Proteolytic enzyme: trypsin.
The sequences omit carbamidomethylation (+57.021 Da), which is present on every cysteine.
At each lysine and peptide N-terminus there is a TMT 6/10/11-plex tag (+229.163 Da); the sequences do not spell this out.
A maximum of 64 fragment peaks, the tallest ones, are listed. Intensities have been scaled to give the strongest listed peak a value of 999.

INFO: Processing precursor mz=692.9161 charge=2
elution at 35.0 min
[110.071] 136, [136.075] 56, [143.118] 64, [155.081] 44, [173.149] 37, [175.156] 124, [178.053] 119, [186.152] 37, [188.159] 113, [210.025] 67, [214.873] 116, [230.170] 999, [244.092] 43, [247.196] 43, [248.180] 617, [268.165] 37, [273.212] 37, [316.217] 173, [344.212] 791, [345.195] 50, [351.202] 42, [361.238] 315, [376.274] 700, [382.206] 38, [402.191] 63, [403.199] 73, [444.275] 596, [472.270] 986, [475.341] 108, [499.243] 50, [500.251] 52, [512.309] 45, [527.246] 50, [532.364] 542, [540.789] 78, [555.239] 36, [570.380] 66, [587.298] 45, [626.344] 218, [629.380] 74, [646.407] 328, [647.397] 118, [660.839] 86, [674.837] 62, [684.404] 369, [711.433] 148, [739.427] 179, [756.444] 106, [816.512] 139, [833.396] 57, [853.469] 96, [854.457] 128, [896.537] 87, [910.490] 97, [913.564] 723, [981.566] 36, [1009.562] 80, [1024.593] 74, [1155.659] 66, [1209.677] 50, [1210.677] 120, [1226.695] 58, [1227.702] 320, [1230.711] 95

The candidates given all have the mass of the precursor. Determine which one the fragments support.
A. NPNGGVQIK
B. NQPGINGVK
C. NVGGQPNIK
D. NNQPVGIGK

(B)

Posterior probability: 0.99
Peak identities: y1 (376.274) | y2 (475.341) | y3 (532.364) | y4 (646.407) | y6 (816.512) | y7 (913.564) | b1 (344.212) | b2 (472.270) | b4 (626.344) | b5 (739.427) | b6 (853.469) | b7 (910.490) | b8 (1009.562) | y4-NH3 (629.380) | y7-NH3 (896.537) | y8-NH3 (1024.593) | a1 (316.217) | a2 (444.275) | a5 (711.433) | a8 (981.566) | p-NH3++ (684.404) | int PG (155.081) | int PGI (268.165) | int PGIN (382.206) | whole tag (230.170)